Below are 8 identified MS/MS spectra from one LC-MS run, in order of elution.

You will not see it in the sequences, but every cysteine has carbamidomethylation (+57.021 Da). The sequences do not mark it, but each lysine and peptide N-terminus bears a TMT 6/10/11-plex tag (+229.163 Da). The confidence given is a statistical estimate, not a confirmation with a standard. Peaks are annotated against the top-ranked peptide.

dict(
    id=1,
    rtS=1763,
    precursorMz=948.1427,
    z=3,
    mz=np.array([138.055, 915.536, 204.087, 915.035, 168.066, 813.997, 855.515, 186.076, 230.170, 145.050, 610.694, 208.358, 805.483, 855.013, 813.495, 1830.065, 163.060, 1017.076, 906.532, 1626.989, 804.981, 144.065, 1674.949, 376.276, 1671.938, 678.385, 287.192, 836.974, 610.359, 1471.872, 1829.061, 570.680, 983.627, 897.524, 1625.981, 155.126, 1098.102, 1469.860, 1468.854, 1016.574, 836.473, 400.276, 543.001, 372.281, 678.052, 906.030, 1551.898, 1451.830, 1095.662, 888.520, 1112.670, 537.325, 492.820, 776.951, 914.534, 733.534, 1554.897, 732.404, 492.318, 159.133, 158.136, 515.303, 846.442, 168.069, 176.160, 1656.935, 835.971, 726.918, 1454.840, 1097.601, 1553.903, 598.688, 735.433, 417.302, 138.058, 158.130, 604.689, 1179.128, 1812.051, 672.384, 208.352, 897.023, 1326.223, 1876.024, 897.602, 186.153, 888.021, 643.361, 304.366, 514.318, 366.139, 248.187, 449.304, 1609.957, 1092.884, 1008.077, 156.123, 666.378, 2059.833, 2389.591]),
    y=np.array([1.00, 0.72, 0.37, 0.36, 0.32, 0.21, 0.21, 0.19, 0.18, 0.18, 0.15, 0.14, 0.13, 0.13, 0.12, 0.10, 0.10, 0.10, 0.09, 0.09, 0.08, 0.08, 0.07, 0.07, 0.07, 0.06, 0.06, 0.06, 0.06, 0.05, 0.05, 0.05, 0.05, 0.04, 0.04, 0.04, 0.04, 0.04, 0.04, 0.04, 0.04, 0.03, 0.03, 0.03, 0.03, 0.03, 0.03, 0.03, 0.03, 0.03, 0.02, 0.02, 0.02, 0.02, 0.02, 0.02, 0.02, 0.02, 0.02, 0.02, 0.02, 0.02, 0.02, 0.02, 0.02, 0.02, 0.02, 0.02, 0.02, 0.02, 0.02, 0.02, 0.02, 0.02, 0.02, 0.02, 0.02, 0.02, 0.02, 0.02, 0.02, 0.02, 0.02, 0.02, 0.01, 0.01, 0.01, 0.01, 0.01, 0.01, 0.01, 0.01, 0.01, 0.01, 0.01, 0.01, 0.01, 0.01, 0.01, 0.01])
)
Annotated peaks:
  376.276 y1 +K
  733.534 y2 +K
  983.627 y4 +SY
  492.318 y4^2+
  1112.670 y5 +E
  287.192 b1 +G
  400.276 b2 +I
  514.318 b3 +N
  643.361 b4 +E
  372.281 a2
  138.055 ox HexNAc fragment
  144.065 ox HexNAc fragment
  168.066 ox HexNAc-2H2O
  186.076 ox HexNAc-H2O
  204.087 ox HexNAc
  366.139 ox HexHexNAc
  610.359 Y1^3+
  678.052 Y2^3+
  813.495 Y0^2+
  915.035 Y1^2+
  1016.574 Y2^2+
  1097.601 Y3^2+
  1625.981 Y0
  1829.061 Y1
  230.170 cleaved tag
  492.820 y4^2+ M+1
  678.385 Y2^3+ M+1
  813.997 Y0^2+ M+1
  915.536 Y1^2+ M+1
  1098.102 Y3^2+ M+1
  1830.065 Y1 M+1
ID: GIN(+1216.42)ESYKK (prob. 90%)
PTMs: an N-glycan of composition HexNAc2Hex5 on N3
Mass error: +2.7 ppm
Matched intensity: 61%
Bond coverage: 6 of 7

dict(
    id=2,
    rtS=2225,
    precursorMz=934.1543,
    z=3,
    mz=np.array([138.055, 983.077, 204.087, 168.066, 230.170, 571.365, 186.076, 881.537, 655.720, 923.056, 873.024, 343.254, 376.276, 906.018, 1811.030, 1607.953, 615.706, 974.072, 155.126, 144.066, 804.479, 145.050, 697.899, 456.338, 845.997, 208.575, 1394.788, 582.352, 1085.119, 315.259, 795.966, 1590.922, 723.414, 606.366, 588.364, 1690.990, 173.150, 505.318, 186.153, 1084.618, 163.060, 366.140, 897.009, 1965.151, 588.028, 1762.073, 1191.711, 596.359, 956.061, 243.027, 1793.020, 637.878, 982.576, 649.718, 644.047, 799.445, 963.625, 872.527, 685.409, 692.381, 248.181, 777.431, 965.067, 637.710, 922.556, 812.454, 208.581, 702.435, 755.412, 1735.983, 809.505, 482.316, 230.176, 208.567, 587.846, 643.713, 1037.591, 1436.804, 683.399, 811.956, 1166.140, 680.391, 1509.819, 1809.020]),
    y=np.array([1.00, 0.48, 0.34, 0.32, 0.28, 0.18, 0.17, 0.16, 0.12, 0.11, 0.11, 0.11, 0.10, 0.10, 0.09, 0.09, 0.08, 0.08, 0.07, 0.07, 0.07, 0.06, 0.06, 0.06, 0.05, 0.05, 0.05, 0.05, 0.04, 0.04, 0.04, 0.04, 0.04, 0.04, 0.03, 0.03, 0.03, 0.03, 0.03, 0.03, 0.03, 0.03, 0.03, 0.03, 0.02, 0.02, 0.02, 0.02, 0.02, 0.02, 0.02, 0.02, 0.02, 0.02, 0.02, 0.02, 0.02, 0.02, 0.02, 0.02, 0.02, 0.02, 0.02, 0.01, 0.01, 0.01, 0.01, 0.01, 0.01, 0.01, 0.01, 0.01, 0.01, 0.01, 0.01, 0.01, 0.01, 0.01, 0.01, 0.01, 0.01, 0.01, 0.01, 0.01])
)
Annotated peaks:
  376.276 y1 +K
  505.318 y2 +E
  606.366 y3 +T
  963.625 y4 +K
  482.316 y4^2+
  1191.711 y6 +NN
  596.359 y6^2+
  343.254 b1 +L
  456.338 b2 +I
  571.365 b3 +D
  685.409 b4 +N
  799.445 b5 +N
  587.846 y6-NH3^2+
  315.259 a1
  138.055 ox HexNAc fragment
  144.066 ox HexNAc fragment
  168.066 ox HexNAc-2H2O
  186.076 ox HexNAc-H2O
  204.087 ox HexNAc
  366.140 ox HexHexNAc
  588.028 Y0^3+
  655.720 Y1^3+
  723.414 Y2^3+
  777.431 Y3^3+
  881.537 Y0^2+
  983.077 Y1^2+
  1084.618 Y2^2+
  1762.073 Y0
  1965.151 Y1
  230.170 cleaved tag
  588.364 Y0^3+ M+1
  1085.119 Y2^2+ M+1
ID: LIDNNKTEK with an N-glycan of about 1038 Da, composition not settled (prob. 90%)

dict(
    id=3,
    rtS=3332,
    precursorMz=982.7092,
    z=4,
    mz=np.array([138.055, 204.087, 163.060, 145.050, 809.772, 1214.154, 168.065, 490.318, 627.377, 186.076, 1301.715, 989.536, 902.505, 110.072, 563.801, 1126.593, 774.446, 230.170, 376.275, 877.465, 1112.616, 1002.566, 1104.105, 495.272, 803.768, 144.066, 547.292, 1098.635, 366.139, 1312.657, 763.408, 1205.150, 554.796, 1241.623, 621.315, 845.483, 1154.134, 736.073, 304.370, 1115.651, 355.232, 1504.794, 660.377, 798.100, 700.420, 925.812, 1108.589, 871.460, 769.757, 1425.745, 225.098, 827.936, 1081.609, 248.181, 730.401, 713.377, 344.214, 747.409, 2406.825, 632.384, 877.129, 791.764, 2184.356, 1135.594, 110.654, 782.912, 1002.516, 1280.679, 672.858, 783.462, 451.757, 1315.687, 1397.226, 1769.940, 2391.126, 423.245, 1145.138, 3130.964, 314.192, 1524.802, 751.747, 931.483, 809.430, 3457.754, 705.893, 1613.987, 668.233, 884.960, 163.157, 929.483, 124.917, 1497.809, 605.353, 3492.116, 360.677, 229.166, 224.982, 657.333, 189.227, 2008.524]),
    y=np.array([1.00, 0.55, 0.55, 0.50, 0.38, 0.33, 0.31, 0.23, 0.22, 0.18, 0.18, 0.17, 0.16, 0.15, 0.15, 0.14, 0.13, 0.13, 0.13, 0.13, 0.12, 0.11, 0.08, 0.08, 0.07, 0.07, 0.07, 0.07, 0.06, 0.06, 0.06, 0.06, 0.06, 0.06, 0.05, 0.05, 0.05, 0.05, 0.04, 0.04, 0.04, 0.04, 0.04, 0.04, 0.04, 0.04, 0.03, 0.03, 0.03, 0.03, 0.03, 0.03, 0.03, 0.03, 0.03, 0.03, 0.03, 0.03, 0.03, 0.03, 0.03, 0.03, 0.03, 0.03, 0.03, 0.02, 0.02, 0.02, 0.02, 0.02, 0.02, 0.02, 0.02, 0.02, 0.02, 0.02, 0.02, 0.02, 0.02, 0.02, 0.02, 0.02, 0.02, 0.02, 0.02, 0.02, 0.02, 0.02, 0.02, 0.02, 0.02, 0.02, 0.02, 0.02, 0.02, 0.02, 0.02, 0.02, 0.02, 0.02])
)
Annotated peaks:
  376.275 y1 +K
  490.318 y2 +N
  627.377 y3 +H
  314.192 y3^2+
  774.446 y4 +F
  845.483 y5 +A
  423.245 y5^2+
  902.505 y6 +G
  451.757 y6^2+
  989.536 y7 +S
  495.272 y7^2+
  1126.593 y8 +H
  563.801 y8^2+
  1241.623 y9 +D
  621.315 y9^2+
  1312.657 y10 +A
  1425.745 y11 +L
  713.377 y11^2+
  1524.802 y12 +V
  344.214 b1 +N
  700.420 b5
  1098.635 b9
  1108.589 y8-H2O
  554.796 y8-H2O^2+
  1081.609 b9-NH3
  138.055 ox HexNAc fragment
  144.066 ox HexNAc fragment
  168.065 ox HexNAc-2H2O
  186.076 ox HexNAc-H2O
  204.087 ox HexNAc
  366.139 ox HexHexNAc
  809.772 Y1^3+
  877.465 Y2^3+
  931.483 Y3^3+
  1112.616 Y0^2+
  1214.154 Y1^2+
  1315.687 Y2^2+
  225.098 internal HS
  110.072 H immonium
  230.170 cleaved tag
ID: N(+1702.58)ISGVVLADHSGAFHNK via the M+1 peak (prob. 90%)
PTMs: an N-glycan of composition HexNAc2Hex8 on N1
Matched intensity: 65%
Bond coverage: 13 of 16

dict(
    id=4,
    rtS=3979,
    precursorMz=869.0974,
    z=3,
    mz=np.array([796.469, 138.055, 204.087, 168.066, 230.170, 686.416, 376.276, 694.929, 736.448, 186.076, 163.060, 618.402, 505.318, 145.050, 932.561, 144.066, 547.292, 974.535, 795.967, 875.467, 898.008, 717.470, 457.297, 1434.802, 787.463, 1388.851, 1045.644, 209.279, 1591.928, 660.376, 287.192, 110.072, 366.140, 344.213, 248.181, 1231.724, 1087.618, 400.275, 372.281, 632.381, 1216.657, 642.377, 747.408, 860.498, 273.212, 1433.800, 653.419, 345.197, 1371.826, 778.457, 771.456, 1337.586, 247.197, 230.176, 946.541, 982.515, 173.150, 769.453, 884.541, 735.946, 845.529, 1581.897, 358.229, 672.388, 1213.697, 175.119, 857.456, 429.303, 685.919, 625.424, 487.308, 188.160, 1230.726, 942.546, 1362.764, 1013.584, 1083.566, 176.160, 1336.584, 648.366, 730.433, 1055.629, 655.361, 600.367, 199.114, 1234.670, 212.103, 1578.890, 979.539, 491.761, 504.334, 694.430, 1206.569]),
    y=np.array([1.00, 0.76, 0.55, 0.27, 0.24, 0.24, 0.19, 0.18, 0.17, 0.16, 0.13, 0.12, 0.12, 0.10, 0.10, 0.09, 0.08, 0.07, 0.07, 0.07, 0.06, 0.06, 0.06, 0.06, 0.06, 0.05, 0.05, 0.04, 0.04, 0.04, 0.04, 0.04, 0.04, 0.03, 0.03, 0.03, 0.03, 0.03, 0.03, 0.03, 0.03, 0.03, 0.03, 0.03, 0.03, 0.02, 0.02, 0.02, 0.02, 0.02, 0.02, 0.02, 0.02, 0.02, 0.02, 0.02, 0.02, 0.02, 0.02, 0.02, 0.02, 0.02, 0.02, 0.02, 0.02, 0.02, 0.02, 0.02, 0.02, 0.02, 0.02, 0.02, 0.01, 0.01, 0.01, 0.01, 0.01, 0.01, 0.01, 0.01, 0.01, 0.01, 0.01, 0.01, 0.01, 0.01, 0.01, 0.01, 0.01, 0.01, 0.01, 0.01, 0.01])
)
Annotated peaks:
  376.276 y1 +K
  505.318 y2 +E
  618.402 y3 +L
  717.470 y4 +V
  845.529 y5 +Q
  932.561 y6 +S
  1045.644 y7 +I
  344.213 b1 +N
  457.297 b2 +I
  672.388 b4 +SQ
  771.456 b5 +V
  884.541 b6 +L
  1013.584 b7 +E
  487.308 y2-H2O
  655.361 b4-NH3
  429.303 a2
  138.055 ox HexNAc fragment
  144.066 ox HexNAc fragment
  168.066 ox HexNAc-2H2O
  186.076 ox HexNAc-H2O
  204.087 ox HexNAc
  366.140 ox HexHexNAc
  694.929 Y0^2+
  796.469 Y1^2+
  898.008 Y2^2+
  1388.851 Y0
  1591.928 Y1
  230.170 cleaved tag
ID: N(+1216.42)ISQVLEK (prob. 90%)
PTMs: an N-glycan of composition HexNAc2Hex5 on N1
Mass error: +1.3 ppm
Matched intensity: 67%
Bond coverage: 7 of 7

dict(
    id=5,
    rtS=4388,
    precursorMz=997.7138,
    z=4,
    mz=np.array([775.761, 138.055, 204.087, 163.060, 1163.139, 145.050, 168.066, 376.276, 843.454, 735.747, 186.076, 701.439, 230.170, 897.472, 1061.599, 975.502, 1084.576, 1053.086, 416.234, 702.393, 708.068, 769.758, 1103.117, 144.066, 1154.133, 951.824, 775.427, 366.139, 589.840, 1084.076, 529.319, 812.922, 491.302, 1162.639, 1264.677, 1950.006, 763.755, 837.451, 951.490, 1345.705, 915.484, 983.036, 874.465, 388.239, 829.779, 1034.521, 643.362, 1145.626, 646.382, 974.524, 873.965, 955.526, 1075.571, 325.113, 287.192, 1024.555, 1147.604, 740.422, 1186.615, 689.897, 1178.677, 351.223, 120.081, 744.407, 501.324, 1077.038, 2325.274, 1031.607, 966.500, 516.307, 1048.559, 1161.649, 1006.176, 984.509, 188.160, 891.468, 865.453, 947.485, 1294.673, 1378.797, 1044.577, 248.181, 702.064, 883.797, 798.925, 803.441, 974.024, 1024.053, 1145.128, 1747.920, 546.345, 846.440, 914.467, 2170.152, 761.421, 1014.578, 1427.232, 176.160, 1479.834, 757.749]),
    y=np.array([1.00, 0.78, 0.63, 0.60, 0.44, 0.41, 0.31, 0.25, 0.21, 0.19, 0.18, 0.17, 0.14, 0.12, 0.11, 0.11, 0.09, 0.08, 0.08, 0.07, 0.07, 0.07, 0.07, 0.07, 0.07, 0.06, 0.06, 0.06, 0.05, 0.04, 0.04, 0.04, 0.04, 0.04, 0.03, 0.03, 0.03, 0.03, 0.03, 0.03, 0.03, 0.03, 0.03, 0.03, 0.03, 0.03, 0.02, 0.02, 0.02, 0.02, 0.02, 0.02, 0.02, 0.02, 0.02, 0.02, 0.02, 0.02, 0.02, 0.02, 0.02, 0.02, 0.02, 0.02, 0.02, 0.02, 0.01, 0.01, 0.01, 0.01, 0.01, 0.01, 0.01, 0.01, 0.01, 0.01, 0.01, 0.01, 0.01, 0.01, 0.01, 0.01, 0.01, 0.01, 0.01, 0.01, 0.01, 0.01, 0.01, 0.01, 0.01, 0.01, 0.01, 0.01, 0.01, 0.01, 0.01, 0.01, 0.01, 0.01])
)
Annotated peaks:
  376.276 y1 +K
  491.302 y2 +D
  701.439 y4 +PI
  351.223 y4^2+
  1031.607 y7 +SSR
  516.307 y7^2+
  1178.677 y8 +F
  589.840 y8^2+
  646.382 y9^2+ +I
  1378.797 y10 +S
  689.897 y10^2+
  1479.834 y11 +T
  740.422 y11^2+
  287.192 b1 +G
  416.234 b2 +E
  529.319 b3 +L
  643.362 b4 +N
  744.407 b5 +T
  873.965 b14^2+
  1014.578 y7-NH3
  1161.649 y8-NH3
  865.453 b14-NH3^2+
  388.239 a2
  501.324 a3
  138.055 ox HexNAc fragment
  144.066 ox HexNAc fragment
  168.066 ox HexNAc-2H2O
  186.076 ox HexNAc-H2O
  204.087 ox HexNAc
  366.139 ox HexHexNAc
  708.068 Y0^3+
  775.761 Y1^3+
  843.454 Y2^3+
  897.472 Y3^3+
  951.490 Y4^3+
  1061.599 Y0^2+
  1163.139 Y1^2+
  1264.677 Y2^2+
  1345.705 Y3^2+
  2325.274 Y1
  120.081 F immonium
  230.170 cleaved tag
  874.465 b14^2+ M+1
  951.824 Y4^3+ M+1
ID: GELN(+1864.63)TSIFSSRPIDK via the M+1 peak (prob. 90%)
PTMs: an N-glycan of composition HexNAc2Hex9 on N4
Matched intensity: 67%
Bond coverage: 11 of 14

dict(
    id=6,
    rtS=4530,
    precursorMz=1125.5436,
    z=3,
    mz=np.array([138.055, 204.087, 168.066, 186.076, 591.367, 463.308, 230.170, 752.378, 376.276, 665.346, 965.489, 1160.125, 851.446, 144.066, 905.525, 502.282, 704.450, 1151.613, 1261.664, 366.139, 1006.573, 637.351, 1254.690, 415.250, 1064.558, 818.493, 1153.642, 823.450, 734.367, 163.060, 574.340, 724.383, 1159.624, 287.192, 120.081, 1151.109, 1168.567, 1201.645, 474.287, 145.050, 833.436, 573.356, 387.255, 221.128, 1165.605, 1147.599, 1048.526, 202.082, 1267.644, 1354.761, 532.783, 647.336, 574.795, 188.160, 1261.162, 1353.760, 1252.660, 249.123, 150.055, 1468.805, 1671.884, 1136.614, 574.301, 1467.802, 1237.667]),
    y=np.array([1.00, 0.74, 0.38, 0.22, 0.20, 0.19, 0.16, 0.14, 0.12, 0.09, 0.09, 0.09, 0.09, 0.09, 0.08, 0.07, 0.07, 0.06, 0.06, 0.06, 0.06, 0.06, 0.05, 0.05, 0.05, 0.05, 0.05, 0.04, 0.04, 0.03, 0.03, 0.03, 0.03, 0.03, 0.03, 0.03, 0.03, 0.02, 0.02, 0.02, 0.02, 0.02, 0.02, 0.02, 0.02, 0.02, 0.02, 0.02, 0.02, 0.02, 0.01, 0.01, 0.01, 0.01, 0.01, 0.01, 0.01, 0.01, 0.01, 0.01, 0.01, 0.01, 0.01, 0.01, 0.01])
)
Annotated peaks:
  376.276 y1 +K
  463.308 y2 +S
  591.367 y3 +Q
  704.450 y4 +I
  818.493 y5 +N
  905.525 y6 +S
  1006.573 y7 +T
  1153.642 y8 +F
  1254.690 y9 +T
  1353.760 y10 +V
  1467.802 y11 +N
  287.192 b1 +G
  415.250 b2 +Q
  502.282 b3 +S
  665.346 b4 +Y
  752.378 b5 +S
  851.446 b6 +V
  965.489 b7 +N
  1064.558 b8 +V
  1165.605 b9 +T
  573.356 y3-H2O
  574.340 y3-NH3
  1136.614 y8-NH3
  1237.667 y9-NH3
  647.336 b4-H2O
  734.367 b5-H2O
  833.436 b6-H2O
  1147.599 b9-H2O
  387.255 a2
  474.287 a3
  637.351 a4
  724.383 a5
  823.450 a6
  138.055 ox HexNAc fragment
  144.066 ox HexNAc fragment
  168.066 ox HexNAc-2H2O
  186.076 ox HexNAc-H2O
  204.087 ox HexNAc
  366.139 ox HexHexNAc
  1159.624 Y0^2+
  1261.162 Y1^2+
  202.082 internal SN
  221.128 internal TF-CO
  249.123 internal TF
  120.081 F immonium
  230.170 cleaved tag
  1160.125 Y0^2+ M+1
  1261.664 Y1^2+ M+1
  1354.761 y10 M+1
  1468.805 y11 M+1
ID: GQSYSVN(+1054.37)VTFTSNIQSK via the M+2 peak (prob. 90%)
PTMs: an N-glycan of composition HexNAc2Hex4 on N7
Matched intensity: 94%
Bond coverage: 16 of 16

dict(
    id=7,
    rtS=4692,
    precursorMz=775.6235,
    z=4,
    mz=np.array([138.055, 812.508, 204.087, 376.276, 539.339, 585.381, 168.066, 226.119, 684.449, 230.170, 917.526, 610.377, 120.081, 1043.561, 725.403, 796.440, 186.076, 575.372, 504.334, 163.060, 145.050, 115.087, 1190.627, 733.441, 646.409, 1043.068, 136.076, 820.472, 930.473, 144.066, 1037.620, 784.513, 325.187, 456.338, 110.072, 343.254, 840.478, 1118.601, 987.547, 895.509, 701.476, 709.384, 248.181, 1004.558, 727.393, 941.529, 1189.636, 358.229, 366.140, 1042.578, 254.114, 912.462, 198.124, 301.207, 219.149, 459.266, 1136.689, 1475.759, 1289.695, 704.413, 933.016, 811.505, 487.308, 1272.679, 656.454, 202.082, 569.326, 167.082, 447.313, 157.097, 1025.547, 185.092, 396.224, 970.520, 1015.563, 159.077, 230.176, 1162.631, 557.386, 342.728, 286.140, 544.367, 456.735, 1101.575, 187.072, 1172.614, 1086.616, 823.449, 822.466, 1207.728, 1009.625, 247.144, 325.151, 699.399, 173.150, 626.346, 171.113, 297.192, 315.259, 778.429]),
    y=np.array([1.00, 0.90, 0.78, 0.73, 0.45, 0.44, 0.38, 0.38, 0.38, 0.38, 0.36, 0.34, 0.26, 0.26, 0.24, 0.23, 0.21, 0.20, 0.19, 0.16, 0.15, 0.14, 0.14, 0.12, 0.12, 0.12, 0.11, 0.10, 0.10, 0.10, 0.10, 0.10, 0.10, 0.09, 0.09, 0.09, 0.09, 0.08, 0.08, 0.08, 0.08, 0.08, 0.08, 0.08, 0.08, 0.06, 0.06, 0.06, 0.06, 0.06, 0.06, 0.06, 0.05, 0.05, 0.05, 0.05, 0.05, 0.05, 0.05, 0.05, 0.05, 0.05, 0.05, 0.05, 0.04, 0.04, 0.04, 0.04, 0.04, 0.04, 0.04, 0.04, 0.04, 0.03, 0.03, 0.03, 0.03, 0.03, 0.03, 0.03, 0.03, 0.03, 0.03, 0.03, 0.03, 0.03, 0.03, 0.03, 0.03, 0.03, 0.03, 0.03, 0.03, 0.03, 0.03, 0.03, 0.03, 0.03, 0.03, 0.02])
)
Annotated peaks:
  376.276 y1 +K
  539.339 y2 +Y
  610.377 y3 +A
  725.403 y4 +D
  796.440 y5 +A
  895.509 y6 +V
  1042.578 y7 +F
  301.207 b1 +A
  358.229 b2 +G
  569.326 b4 +PN
  626.346 b5 +G
  727.393 b6 +T
  840.478 b7 +L
  987.547 b8 +F
  1086.616 b9 +V
  1272.679 b11 +AD
  778.429 y5-H2O
  1025.547 y7-NH3
  709.384 b6-H2O
  822.466 b7-H2O
  823.449 b7-NH3
  970.520 b8-NH3
  699.399 a6
  138.055 ox HexNAc fragment
  144.066 ox HexNAc fragment
  168.066 ox HexNAc-2H2O
  186.076 ox HexNAc-H2O
  204.087 ox HexNAc
  366.140 ox HexHexNAc
  941.529 Y0^2+
  1043.068 Y1^2+
  159.077 internal GT
  171.113 internal VA
  187.072 internal AD
  219.149 internal FV-CO
  247.144 internal FV
  286.140 internal VAD
  120.081 F immonium
  136.076 Y immonium
  230.170 cleaved tag
  1043.561 Y1^2+ M+1
ID: AGPN(+1216.42)GTLFVADAYK via the M+1 peak (prob. 90%)
PTMs: an N-glycan of composition HexNAc2Hex5 on N4
Matched intensity: 53%
Bond coverage: 12 of 13

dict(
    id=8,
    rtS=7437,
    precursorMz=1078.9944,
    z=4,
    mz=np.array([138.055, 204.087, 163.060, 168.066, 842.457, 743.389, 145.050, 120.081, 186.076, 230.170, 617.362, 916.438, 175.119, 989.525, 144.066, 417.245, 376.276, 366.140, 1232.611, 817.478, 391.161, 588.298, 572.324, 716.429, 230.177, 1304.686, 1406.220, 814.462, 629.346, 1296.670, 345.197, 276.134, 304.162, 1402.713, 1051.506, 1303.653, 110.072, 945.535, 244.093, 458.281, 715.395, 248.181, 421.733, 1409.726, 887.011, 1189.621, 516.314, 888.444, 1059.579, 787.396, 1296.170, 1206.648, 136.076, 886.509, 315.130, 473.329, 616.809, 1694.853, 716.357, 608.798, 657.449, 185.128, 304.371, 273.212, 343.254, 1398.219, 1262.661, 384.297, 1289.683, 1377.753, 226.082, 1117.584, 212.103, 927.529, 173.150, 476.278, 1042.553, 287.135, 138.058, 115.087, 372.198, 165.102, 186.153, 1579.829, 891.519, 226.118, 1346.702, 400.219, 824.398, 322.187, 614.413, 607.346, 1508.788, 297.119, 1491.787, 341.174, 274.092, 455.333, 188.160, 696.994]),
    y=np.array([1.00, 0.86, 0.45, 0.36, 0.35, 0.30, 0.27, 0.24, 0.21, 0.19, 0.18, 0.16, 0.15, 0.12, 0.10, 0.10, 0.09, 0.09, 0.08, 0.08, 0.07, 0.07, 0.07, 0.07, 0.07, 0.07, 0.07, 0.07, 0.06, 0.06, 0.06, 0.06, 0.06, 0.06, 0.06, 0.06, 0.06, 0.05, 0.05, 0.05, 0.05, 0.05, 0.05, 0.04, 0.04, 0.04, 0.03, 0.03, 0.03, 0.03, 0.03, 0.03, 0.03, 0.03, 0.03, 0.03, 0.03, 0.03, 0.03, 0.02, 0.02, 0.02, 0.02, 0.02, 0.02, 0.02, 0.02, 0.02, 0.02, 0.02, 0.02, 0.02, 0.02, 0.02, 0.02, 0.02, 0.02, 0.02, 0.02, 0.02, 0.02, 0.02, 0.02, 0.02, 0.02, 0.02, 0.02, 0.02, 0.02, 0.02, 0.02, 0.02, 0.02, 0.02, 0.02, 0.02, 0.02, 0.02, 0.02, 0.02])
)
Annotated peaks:
  175.119 y1 +R
  304.162 y2 +E
  417.245 y3 +I
  516.314 y4 +V
  617.362 y5 +T
  716.429 y6 +V
  817.478 y7 +T
  945.535 y8 +Q
  1059.579 y9 +N
  1206.648 y10 +F
  1491.787 y13 +DAV
  345.197 b1 +D
  458.281 b2 +L
  572.324 b3 +N
  629.346 b4 +G
  743.389 b5 +N
  842.457 b6 +V
  989.525 b7 +F
  1117.584 b8 +Q
  1232.611 b9 +D
  1303.653 b10 +A
  1402.713 b11 +V
  287.135 y2-NH3
  400.219 y3-NH3
  927.529 y8-H2O
  1042.553 y9-NH3
  1189.621 y10-NH3
  715.395 a5
  814.462 a6
  138.055 ox HexNAc fragment
  144.066 ox HexNAc fragment
  168.066 ox HexNAc-2H2O
  186.076 ox HexNAc-H2O
  204.087 ox HexNAc
  366.140 ox HexHexNAc
  1304.686 Y0^2+
  1406.220 Y1^2+
  244.093 internal QD
  276.134 internal FQ
  315.130 internal QDA
  391.161 internal FQD
  120.081 F immonium
  230.170 cleaved tag
ID: DLNGNVFQDAVFN(+1702.58)QTVTVIER via the M+2 peak (prob. 90%)
PTMs: an N-glycan of composition HexNAc2Hex8 on N13
Matched intensity: 70%
Bond coverage: 20 of 20

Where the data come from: The sample derives from Homo sapiens. The sample: run type: fraction series; material: cells; fraction: 5. The digestion used trypsin. Fragment spectra were generated by HCD and measured on Q Exactive HF.